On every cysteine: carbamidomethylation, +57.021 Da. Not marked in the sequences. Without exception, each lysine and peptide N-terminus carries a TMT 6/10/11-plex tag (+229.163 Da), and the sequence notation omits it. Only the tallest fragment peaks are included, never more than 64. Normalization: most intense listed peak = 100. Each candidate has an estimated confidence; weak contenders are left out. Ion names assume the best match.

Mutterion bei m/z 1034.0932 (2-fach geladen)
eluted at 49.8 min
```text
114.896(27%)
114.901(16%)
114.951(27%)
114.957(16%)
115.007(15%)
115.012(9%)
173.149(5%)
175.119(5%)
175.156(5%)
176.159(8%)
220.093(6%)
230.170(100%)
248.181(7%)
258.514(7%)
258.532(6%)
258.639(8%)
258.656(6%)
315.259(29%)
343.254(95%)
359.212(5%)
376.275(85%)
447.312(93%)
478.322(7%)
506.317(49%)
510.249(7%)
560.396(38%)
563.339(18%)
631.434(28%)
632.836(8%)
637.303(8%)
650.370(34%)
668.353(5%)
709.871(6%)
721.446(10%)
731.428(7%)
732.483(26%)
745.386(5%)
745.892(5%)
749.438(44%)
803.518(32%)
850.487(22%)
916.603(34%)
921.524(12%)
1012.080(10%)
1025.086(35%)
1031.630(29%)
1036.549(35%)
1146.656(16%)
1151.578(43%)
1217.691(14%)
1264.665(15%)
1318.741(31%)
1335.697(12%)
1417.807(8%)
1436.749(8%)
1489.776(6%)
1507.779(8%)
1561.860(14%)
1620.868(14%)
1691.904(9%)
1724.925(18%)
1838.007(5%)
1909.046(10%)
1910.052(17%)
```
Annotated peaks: tag ion = 230.170; a1 = 315.259; b1 = 343.254; y1 = 376.275; y2 = 447.312; a2 = 478.322; b2 = 506.317; y3 = 560.396; b3 = 563.339; y4 = 631.434; b4 = 650.370; a5 = 721.446; b5-18 = 731.428; y5 = 732.483; b5 = 749.438; y6 = 803.518; b6 = 850.487; y7 = 916.603; b7 = 921.524; p-18^2 = 1025.086; y8 = 1031.630; b8 = 1036.549; y9 = 1146.656; b9 = 1151.578; y10 = 1217.691; b10 = 1264.665; y11 = 1318.741; b11 = 1335.697; y12 = 1417.807; b12 = 1436.749; b13-18 = 1489.776; b13 = 1507.779; y14 = 1561.860; b14 = 1620.868; b15 = 1691.904; y15 = 1724.925
Match: LYGSVTAN[Deamidated]DIATAIAK - high
Modifications: deamidation on N8; Chemical formula: C87[13C]8H157N19[15N]2O29; Precursor error: +2.6 ppm; Cleavages seen: 15 of 15; From protein: Large ribosomal subunit protein bL9 (rplI, A0ABX6NK14); Position in protein: 89-104; Species: Oceanidesulfovibrio marinus; Observed mass: 2066.172 Da; Order taken from the database: none

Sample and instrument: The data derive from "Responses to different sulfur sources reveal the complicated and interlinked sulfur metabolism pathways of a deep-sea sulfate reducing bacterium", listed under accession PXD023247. Source organism: Oceanidesulfovibrio marinus. Recorded for this sample: run type: fraction series; strain: CS1; material: cells. Proteins were proteolysed with trypsin. Recorded with HCD fragmentation (instrument: Q Exactive Plus).